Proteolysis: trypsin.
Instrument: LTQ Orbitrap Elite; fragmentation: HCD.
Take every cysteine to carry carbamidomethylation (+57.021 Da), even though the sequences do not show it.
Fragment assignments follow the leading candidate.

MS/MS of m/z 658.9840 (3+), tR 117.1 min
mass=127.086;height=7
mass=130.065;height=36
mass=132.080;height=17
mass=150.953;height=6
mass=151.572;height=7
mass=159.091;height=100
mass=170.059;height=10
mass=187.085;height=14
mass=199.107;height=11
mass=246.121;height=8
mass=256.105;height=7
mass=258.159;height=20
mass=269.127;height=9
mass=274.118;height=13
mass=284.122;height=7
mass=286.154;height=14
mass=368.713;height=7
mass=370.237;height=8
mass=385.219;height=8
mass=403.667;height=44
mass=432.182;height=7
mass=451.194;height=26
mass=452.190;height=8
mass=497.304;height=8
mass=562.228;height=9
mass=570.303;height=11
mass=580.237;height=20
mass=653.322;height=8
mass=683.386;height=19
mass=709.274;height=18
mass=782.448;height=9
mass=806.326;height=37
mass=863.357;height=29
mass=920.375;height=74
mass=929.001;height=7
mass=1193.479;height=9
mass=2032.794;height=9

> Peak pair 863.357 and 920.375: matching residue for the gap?
The interval measures 57.018 and matches glycine (G), residue mass 57.021.

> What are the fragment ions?
y4 (451.194), y5 +E (580.237), y6 +E (709.274), y7 +P (806.326), y7++ (403.667), y8 +G (863.357), y8++ (432.182), y9 +G (920.375), y11 +SW (1193.479), b2 +WV (286.154), b3 +V (385.219), b5 +QG (570.303), b6 +L (683.386), b7 +V (782.448), y5-H2O (562.228), a2 (258.159), int. SW-CO (246.121), int. SW-H2O (256.105), int. SW (274.118), int. GPE (284.122), imm(W) (159.091)

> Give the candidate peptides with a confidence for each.
WVVQGLVSWGGPEECGSK
Probability correct: 99%

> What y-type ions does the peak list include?
y4, y5, y6, y7, y8, y9 and y11.

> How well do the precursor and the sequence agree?
The calculated m/z equals 658.9841; accordingly, the error equals -0.2 ppm.

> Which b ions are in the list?
b2, b3, b5, b6 and b7.

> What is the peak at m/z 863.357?
m/z 863.357 = y8; the last 8 residues (GPEECGSK), charge 1+.